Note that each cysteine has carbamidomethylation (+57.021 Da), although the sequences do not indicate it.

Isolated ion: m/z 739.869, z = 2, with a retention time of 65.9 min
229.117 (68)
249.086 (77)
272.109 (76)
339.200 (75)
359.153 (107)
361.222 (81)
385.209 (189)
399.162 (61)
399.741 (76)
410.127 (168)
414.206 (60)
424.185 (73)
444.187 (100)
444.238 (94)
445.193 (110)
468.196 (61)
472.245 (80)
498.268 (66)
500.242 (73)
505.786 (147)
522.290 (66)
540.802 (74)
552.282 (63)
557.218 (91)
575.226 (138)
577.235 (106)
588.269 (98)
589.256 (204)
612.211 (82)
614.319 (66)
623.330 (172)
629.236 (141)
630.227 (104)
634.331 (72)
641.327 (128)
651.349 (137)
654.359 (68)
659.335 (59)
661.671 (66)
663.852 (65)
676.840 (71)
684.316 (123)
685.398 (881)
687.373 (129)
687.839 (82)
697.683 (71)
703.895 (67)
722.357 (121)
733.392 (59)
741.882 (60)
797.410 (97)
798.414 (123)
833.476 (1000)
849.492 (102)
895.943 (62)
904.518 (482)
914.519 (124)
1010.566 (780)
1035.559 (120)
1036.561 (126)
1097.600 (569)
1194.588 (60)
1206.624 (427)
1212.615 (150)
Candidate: NSAGNMAPITEFVK (confidence 0.90)
Modifications: none
Theoretical neutral mass: 1477.7235 Da
Share of listed intensity explained: 29%
Cleavages seen: 5 of 13
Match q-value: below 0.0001
Neutral mass: 1477.723 Da
Ion assignments: 522.290 (y4); 833.476 (y7 +PIT); 904.518 (y8 +A); 1035.559 (y9 +M); 1206.624 (y11 +GN); 444.187 (b5); 575.226 (b6 +M); 557.218 (b6-H2O); 629.236 (b7-NH3); 687.373 (PITEFV internal); 1036.561 (y9 M+1)

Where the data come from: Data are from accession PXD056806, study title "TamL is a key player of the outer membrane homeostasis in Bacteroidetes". The biological material was derived from Flavobacterium johnsoniae. Recorded for this sample: medium: CYE medium. Proteins were cut into peptides with trypsin. MS used: timsTOF Pro.